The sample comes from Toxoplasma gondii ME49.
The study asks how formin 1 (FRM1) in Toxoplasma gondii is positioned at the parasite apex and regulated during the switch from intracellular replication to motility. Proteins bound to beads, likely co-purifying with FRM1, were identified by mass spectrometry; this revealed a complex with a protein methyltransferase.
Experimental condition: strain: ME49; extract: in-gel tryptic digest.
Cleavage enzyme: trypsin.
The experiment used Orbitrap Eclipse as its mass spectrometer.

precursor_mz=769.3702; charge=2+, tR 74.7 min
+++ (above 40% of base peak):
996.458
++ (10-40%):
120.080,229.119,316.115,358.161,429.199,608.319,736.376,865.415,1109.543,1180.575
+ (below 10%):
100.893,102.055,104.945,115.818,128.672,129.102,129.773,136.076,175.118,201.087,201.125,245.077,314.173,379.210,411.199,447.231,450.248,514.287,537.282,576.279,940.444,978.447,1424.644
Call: LDEAIMEQASAGFR (prob. 99%)
Elemental formula: C65H104N18O23S | Bond coverage: 12 of 13 | Source protein: Transmembrane protein (TGME49_289380, S8F388) | Residues: 874-887 | Observed mass: 1536.726 Da | Order not shown by the fragments: G12-F13
Annotated peaks:
y9+	996.458
y8+	865.415
y10+	1109.543
b4+	429.199
y7+	736.376
internal DEA	316.115
y11+	1180.575
b2+	229.119
y6+	608.319
b3+	358.161
immonium F	120.080
y5+	537.282
y1+	175.118
y13+	1424.644
y3+	379.210
y4+	450.248
internal DE	245.077
a2+	201.125
internal EA	201.087
y9-H2O+	978.447
immonium E	102.055
internal EAI	314.173